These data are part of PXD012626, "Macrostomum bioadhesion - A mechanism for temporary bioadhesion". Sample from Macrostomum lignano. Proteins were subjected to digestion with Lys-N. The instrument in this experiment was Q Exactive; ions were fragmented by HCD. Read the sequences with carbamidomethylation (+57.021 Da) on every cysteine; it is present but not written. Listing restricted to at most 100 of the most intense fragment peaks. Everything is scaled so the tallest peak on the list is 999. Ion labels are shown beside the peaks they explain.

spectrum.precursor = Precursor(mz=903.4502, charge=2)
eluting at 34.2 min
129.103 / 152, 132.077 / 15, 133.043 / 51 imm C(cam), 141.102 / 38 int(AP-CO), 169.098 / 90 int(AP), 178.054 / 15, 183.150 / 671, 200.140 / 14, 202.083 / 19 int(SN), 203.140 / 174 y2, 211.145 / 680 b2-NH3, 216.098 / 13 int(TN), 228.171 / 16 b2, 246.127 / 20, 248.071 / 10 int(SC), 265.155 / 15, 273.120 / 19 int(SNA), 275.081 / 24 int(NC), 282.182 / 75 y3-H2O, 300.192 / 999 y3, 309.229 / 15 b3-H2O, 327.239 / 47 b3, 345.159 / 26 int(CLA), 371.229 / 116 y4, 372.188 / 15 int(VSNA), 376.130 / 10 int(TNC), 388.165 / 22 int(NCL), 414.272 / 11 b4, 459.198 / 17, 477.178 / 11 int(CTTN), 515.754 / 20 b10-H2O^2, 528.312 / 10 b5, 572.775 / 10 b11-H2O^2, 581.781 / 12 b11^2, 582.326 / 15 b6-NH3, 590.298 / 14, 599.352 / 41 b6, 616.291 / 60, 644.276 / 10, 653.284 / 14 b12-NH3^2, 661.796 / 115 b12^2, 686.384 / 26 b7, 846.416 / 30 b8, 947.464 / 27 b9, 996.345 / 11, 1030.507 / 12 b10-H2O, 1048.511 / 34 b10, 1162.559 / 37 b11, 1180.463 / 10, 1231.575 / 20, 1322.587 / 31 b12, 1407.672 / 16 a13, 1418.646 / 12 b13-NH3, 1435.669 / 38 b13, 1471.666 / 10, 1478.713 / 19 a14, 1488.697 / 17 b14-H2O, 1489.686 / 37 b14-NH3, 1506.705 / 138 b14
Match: KVVSNASCTTNCLAPLA [confident]
Modifications: only the fixed ones | Molecular formula: C74H128N22O26S2 | Calculated mass: 1804.8812 Da | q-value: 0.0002 | Measured neutral mass: 1804.886 Da | Stretches of unproven order: K1-V2, L16-A17